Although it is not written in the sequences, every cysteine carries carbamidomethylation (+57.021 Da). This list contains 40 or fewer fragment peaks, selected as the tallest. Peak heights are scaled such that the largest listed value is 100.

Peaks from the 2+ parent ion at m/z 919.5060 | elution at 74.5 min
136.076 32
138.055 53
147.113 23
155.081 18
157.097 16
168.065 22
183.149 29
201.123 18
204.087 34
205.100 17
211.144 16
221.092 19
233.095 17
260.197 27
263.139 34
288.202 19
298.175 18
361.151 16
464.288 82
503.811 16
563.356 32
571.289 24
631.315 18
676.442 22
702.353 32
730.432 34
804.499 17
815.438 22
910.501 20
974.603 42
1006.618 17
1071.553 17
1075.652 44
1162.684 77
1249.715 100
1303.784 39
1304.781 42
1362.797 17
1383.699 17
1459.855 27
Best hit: YGTGPLSSTGLQLVGFIK
Assignment confidence: 99%
Also possible: none
Modified residues: none; Elemental formula: C85H136N20O25; Calculated monoisotopic mass: 1836.9985 Da; Error: -0.6 ppm; Explained intensity: 65%; Bond coverage: 13 of 17; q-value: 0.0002; Protein match: Glucose-methanol-choline oxidoreductase N-terminal domain-containing protein (PSYICH_LOCUS8376, A0A9P0CWK8); Residues: 486-503; Species: Psylliodes chrysocephalus; Observed mass: 1836.997 Da; Residues whose order the peaks leave open: Y1-G2, T3-G4, G10-L11, G15-F16
Assignments:
Y immonium	136.08
y1	147.11
int GP	155.08
int VG	157.10
int PL-CO	183.15
int LS	201.12
int PL	211.14
b2	221.09
y2	260.20
int PLS	298.18
b4-H2O	361.15
y4	464.29
y5	563.36
b6-H2O	571.29
y6	676.44
y14++	730.43
y7	804.50
precursor-H2O++	910.50
y9	974.60
y10	1075.65
y11	1162.68
y12	1249.72
y13	1362.80
y14	1459.86

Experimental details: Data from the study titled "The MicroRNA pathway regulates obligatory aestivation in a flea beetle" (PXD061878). Biological source: Psylliodes chrysocephalus. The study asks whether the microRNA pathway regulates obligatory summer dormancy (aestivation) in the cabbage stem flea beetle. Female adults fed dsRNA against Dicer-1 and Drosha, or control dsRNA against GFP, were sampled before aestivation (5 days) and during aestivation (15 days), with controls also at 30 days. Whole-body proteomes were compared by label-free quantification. Recorded for this sample: material: whole body, adult females (pool of 4). Peptides were produced with trypsin as the protease. The fragmentation method was HCD, and the measurements were made on Q Exactive.